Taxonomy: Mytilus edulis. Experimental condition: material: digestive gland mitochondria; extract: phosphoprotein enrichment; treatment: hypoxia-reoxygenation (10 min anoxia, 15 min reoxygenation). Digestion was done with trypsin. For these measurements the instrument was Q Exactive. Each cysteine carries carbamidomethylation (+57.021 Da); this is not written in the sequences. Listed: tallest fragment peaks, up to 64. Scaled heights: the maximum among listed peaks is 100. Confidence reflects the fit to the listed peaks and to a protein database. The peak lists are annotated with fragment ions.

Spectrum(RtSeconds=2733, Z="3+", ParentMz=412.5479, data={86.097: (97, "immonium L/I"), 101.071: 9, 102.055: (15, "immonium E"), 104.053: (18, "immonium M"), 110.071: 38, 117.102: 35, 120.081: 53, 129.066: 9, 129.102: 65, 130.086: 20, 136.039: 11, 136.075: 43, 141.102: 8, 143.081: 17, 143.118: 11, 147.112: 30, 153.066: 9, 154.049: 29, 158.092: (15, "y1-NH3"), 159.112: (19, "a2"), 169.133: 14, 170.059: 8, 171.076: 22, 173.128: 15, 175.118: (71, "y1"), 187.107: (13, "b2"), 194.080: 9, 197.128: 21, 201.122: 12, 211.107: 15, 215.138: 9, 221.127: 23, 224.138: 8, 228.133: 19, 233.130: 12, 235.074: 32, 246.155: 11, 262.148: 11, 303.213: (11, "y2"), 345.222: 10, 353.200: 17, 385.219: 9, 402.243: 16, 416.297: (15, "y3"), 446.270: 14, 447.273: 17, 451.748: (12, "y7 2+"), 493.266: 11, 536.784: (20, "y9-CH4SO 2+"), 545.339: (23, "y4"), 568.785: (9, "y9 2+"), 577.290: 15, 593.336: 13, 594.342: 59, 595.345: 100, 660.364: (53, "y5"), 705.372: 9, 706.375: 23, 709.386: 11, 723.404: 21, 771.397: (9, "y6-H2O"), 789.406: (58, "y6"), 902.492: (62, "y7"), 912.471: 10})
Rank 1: VSM[+15.9949]LEDEIKR
Assignment confidence: 99%
Calculated monoisotopic mass: 1234.6227 Da
Matched intensity: 35%
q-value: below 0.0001
Species: Mytilus edulis
Order taken from the database: none